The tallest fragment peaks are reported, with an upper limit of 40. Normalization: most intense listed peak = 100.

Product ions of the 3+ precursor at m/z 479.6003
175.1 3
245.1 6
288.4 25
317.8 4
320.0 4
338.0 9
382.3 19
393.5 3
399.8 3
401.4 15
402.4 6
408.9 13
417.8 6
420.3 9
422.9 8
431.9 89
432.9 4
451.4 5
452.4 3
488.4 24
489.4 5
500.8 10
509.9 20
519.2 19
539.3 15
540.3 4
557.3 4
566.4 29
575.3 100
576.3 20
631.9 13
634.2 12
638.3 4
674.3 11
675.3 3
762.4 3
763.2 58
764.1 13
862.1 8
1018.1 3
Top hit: (itraq8)-DVDEVSSLLR - confident
Modifications: an iTRAQ 8-plex tag on the N-terminus; Formula: C54[13C]7H105N16[15N]O22; Calculated monoisotopic mass: 1435.7825 Da; Matched intensity: 77%; Bonds covered: 8 of 9; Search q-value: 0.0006; Source protein: T-complex protein 1 subunit theta (Cct8, D4ACB8); Protein positions: 156-165; Measured neutral mass: 1435.779 Da
Identified fragments:
  175.1 y1
  401.4 y3
  488.4 y4
  288.4 y5++
  674.3 y6
  338.0 y6++
  420.3 b1
  519.2 b2
  634.2 b3
  763.2 b4
  382.3 b4++
  431.9 b5++
  631.9 b9++
  557.3 y5-H2O
  422.9 b5-H2O++
  566.4 b8-H2O++
  575.3 y5 or b8++
  489.4 y4 M+1
  675.3 y6 M+1
  764.1 b4 M+1

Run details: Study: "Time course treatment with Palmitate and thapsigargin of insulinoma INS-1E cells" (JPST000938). The biological material was derived from Rattus rattus. Sample details: material: INS-1E insulinoma cells; strain: INS-1E. The proteins were cleaved with trypsin. The peptide ions were fragmented by CID; the mass spectrometer was LTQ Orbitrap Velos. Fragment m/z values are accurate only to about 0.5.